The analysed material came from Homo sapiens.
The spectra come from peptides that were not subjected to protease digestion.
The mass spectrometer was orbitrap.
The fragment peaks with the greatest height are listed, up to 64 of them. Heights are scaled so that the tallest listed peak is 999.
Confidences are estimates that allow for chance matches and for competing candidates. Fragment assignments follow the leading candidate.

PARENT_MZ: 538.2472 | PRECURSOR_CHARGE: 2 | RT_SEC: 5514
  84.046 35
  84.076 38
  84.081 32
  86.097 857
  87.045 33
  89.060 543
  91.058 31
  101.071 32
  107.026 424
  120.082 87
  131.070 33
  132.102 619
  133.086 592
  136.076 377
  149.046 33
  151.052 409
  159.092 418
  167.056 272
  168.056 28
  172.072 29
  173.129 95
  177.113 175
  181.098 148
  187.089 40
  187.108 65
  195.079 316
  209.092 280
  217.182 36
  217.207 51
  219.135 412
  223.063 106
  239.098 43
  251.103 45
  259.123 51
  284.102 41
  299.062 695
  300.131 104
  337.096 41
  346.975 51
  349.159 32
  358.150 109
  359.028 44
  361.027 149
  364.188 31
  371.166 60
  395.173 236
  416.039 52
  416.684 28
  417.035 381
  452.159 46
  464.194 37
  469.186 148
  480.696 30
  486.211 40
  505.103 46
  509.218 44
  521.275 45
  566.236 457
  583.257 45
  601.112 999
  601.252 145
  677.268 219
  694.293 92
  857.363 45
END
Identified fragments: 132.10 [y1]; 219.14 [y2]; 209.09 [b2]; 395.17 [b3]; 509.22 [b4]; 566.24 [b5]; 694.29 [b6]; 857.36 [b7]; 364.19 [y3-H2O]; 677.27 [b6-NH3]; 84.05 [a1]; 181.10 [a2]; 300.13 [int(NGQ)]; 358.15 [int(WNG)]; 486.21 [int(WNGQ)]; 86.10 [immonium L/I]; 101.07 [immonium Q]; 136.08 [immonium Y]; 159.09 [immonium W]
Sequence: (-17.03)-QPWNGQYSL
Confidence: 99%
Chemical formula: C50H66N12O15; Error: +2.6 ppm; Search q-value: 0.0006; Species: Homo sapiens; Neutral mass: 1074.480 Da